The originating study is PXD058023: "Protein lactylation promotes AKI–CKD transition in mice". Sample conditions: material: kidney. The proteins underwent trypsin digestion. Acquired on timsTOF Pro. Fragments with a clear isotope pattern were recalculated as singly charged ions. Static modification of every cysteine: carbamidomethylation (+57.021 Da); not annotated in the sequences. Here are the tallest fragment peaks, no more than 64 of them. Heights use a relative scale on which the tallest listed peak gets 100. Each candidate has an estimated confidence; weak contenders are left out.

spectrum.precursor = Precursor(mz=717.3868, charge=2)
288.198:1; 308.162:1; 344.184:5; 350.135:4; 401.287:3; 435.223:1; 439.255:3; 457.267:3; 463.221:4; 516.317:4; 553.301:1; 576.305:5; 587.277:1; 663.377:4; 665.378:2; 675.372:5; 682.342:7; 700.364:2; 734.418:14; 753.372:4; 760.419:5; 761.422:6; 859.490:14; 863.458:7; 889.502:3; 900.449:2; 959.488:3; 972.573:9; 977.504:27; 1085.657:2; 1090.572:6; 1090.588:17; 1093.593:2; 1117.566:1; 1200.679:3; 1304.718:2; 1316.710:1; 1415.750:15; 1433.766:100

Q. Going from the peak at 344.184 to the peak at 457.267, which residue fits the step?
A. With a residue mass of 113.084, leucine or isoleucine (L/I) matches the gap of 113.083.

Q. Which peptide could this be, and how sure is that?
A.
1. EK[+86.0368]INEAFDLLR (fairly high)

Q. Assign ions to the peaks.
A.
* 288.198 = y2
* 401.287 = y3
* 516.317 = y4
* 663.377 = y5
* 734.418 = y6
* 863.458 = y7
* 977.504 = y8
* 1090.588 = y9
* 1304.718 = y10
* 344.184 = b2
* 457.267 = b3
* 700.364 = b5
* 959.488 = y8-H2O
* 439.255 = b3-H2O
* 553.301 = b4-H2O
* 682.342 = b5-H2O
* 753.372 = b6-H2O
* 900.449 = b7-H2O
* 1433.766 = prec

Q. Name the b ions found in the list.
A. b2, b3 and b5.

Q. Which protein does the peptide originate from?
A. Alcohol dehydrogenase 1 (Adh1, P00329), residues 354 to 364.

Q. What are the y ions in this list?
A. y2, y3, y4, y5, y6, y7, y8, y9 and y10.